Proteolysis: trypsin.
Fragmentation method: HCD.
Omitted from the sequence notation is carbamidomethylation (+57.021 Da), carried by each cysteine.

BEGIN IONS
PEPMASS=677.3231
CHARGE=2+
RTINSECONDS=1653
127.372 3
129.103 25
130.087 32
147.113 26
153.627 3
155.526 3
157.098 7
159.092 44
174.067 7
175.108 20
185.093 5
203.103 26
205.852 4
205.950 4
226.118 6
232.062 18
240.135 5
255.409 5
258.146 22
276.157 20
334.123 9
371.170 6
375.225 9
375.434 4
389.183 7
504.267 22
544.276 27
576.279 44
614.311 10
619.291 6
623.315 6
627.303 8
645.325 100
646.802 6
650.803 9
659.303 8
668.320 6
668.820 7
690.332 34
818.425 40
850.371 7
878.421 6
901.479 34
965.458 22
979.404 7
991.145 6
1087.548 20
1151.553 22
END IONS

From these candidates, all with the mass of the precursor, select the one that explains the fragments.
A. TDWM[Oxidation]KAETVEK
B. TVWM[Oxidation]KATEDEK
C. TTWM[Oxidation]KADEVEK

C: TTWM[Oxidation]KADEVEK. Match counts for b and y ions: 4 for A, 2 for B and 14 for C.

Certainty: 99%
Matched peaks: 129.103 y1-H2O; 130.087 y1-NH3; 147.113 y1; 159.092 Imm-W; 175.108 a2; 185.093 b2-H2O; 203.103 b2; 258.146 y2-H2O; 276.157 y2; 334.123 internal-WM[Oxidation]; 371.170 b3-H2O; 375.225 y3; 389.183 b3; 504.267 y4; 544.276 y9-CH4SO++; 576.279 y9++; 619.291 y5; 645.325 precursor-CH4SO++; 668.320 precursor-H2O++; 668.820 precursor-NH3++; 690.332 y6; 818.425 y7; 850.371 b7; 965.458 y8; 979.404 b8; 1087.548 y9-CH4SO; 1151.553 y9